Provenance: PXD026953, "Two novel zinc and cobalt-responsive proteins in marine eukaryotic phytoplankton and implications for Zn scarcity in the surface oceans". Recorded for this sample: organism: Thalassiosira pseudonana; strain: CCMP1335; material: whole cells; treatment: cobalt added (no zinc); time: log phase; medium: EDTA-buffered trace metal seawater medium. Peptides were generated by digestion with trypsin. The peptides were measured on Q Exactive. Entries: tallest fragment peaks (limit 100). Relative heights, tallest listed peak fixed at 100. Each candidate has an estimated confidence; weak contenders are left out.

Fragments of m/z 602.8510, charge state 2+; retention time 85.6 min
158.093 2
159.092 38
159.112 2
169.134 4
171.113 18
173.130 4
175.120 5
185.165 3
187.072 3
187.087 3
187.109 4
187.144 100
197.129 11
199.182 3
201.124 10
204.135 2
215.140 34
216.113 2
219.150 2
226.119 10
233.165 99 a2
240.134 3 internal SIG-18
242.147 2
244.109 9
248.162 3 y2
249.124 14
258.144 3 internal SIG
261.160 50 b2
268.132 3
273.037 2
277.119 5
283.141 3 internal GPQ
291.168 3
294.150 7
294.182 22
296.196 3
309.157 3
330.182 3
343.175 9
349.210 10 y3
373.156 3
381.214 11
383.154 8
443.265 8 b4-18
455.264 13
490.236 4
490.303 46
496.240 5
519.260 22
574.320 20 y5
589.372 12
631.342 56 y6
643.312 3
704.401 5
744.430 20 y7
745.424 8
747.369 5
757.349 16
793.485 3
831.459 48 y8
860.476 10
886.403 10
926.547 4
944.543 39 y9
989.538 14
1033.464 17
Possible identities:
  FLLSIGPQTTK (90%)
  FILSIGPQTTK (5%)
These differ only by I and L, which have the same mass.
PTMs: none; Theoretical neutral mass: 1203.6863 Da; Error: +0.9 ppm; Share of listed intensity explained: 39%; Bond coverage: 7 of 10; Neutral mass: 1203.687 Da
Likely interfering peptide: TLEGVDVPVFK [z=2] - b2 215.140, y2 294.182, y4 490.303, y5 589.372, y6 704.401, y9 989.538